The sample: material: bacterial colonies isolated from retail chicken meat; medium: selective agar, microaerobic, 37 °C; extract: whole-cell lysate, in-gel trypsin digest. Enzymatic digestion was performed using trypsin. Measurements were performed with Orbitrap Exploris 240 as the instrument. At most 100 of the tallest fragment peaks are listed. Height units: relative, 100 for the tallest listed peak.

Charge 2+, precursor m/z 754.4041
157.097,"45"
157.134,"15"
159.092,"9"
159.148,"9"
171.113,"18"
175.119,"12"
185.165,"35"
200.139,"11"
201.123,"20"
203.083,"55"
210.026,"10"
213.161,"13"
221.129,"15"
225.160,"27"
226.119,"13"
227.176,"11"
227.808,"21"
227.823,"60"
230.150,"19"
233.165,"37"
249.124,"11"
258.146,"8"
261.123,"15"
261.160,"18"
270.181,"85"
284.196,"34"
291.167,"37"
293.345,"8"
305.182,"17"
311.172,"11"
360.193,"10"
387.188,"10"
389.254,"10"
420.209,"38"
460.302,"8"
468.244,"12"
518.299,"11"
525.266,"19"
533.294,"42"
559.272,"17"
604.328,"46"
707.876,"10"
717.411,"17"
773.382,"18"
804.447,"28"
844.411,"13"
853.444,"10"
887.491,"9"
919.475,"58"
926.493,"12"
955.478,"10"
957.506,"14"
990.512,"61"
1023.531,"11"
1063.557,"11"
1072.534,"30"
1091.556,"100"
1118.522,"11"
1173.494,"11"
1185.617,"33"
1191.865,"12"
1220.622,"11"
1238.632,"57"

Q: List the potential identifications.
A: GVLFTADSLAIESGK
Assignment confidence: 0.99

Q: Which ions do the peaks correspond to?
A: 291.167 = y(3); 420.209 = y(4); 533.294 = y(5); 604.328 = y(6); 717.411 = y(7); 804.447 = y(8); 919.475 = y(9); 990.512 = y(10); 1091.556 = y(11); 1238.632 = y(12); 157.097 = b(2); 270.181 = b(3); 518.299 = b(5); 1220.622 = y(12)-H2O; 773.382 = b(8)-H2O; 957.506 = b(10)-H2O; 185.165 = VL-CO internal; 201.123 = SL internal; 213.161 = VL internal; 221.129 = FT-CO internal; 233.165 = LF-CO internal; 249.124 = FT internal; 261.160 = LF internal; 387.188 = ADSL internal

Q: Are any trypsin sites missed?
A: No site was missed.

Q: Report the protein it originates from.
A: Large ribosomal subunit protein uL4 (rplD, Q9PLX2), residues 120 to 134.

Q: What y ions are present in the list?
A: y3, y4, y5, y6, y7, y8, y9, y10, y11 and y12.

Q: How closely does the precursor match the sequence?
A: The m/z calculates to 754.4038, so the error is +0.4 ppm.